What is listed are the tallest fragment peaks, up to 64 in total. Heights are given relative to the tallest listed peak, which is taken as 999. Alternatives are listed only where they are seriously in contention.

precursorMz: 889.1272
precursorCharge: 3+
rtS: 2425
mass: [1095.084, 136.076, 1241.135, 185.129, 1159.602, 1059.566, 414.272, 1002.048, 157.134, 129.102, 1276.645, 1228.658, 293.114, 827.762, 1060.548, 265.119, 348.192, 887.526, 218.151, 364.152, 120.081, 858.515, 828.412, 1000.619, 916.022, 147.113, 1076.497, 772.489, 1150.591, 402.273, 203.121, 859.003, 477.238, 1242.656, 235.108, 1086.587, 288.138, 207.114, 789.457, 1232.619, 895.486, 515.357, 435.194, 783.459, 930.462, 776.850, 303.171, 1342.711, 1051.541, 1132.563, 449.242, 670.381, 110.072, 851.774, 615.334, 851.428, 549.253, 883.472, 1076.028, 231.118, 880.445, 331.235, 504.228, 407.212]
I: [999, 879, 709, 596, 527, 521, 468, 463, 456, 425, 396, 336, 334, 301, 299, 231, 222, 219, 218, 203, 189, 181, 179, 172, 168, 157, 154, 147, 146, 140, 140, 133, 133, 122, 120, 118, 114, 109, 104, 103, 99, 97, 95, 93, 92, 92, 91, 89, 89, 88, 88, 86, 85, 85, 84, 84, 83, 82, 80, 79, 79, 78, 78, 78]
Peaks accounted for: 147.113 (y1), 218.151 (y2), 331.235 (y3), 402.273 (y4), 515.357 (y5), 772.489 (y7), 887.526 (y8), 1000.619 (y9), 858.515 (y15^2), 916.022 (y16^2), 1002.048 (y18^2), 1059.566 (y19^2), 1095.084 (y20^2), 1159.602 (y21^2), 1241.135 (y22^2), 827.762 (y22^3), 1276.645 (y23^2), 185.129 (b2), 348.192 (b3), 477.238 (b4), 776.850 (b14^2), 1076.028 (b19^2), 1132.563 (b20^2), 129.102 (y1-H2O), 1150.591 (y21-H2O^2), 1232.619 (y22-NH3^2), 157.134 (a2), 449.242 (a4), 207.114 (int(AY-CO)), 235.108 (int(AY)), 265.119 (int(YE-CO)), 293.114 (int(YE)), 364.152 (int(AYE)), 120.081 (immonium F), 136.076 (immonium Y)
Peptide call: IAYEADGDDGRLFEILDEKLAIAK
Reliability: probable
Alternatives: none found
Molecular formula: C119H189N29O40; Calculated monoisotopic mass: 2664.3647 Da; Mass error: -1.8 ppm; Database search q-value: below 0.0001; Measured neutral mass: 2664.360 Da

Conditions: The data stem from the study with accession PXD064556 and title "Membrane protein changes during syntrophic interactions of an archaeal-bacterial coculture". The study's record names Nitratidesulfovibrio vulgaris str. Hildenborough and Methanococcus maripaludis S2. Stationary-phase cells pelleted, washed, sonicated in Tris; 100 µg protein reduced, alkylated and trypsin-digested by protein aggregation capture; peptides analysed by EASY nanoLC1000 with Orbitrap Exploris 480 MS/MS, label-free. Sample details: treatment: monoculture; material: whole cells; medium: CCMA medium, anaerobic, 37 °C; time: stationary phase. Digestion enzyme: trypsin. Acquisition details: instrument Orbitrap Exploris 480, fragmentation HCD.